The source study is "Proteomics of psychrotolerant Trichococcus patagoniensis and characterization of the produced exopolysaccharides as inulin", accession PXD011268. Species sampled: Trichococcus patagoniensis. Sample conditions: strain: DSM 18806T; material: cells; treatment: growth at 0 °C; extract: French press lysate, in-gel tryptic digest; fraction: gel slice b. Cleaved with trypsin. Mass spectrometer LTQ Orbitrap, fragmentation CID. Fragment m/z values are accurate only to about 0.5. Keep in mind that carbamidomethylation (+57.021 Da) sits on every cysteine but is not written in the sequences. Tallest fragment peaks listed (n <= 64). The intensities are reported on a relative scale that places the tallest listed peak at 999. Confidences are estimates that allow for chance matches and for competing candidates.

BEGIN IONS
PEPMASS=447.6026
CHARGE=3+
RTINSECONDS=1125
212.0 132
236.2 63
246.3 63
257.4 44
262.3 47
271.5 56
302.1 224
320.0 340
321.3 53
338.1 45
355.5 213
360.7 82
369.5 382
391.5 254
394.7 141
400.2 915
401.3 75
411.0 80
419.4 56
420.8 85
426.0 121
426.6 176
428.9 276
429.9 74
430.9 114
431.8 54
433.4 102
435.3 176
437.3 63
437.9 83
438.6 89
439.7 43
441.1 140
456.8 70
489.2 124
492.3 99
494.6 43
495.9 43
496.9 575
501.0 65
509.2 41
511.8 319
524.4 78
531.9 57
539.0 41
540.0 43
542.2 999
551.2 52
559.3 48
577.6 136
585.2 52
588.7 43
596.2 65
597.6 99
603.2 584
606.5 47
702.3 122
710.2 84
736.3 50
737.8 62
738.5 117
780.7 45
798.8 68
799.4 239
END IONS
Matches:
1. KAAGTLPVNGTALK (confidence 99%)
Chemical formula: C59H105N17O18 | Calculated mass: 1339.7823 Da | Error: +2.7 ppm | Bond coverage: 5 of 13 | Source protein: Phosphoglucomutase (C8U37_106131, A0A2T5IMG8) | Residues whose order the peaks leave open: K1-T5, G10-K14
Matched peaks:
542.2	b6
400.2	y8^2
603.2	y6
496.9	b11-18^2
369.5	b8^2
320.0	b7^2
799.4	y8
302.1	y6^2
426.6	b9^2
489.2	y5
702.3	y7
738.5	b8
360.7	b8-18^2
456.8	y9^2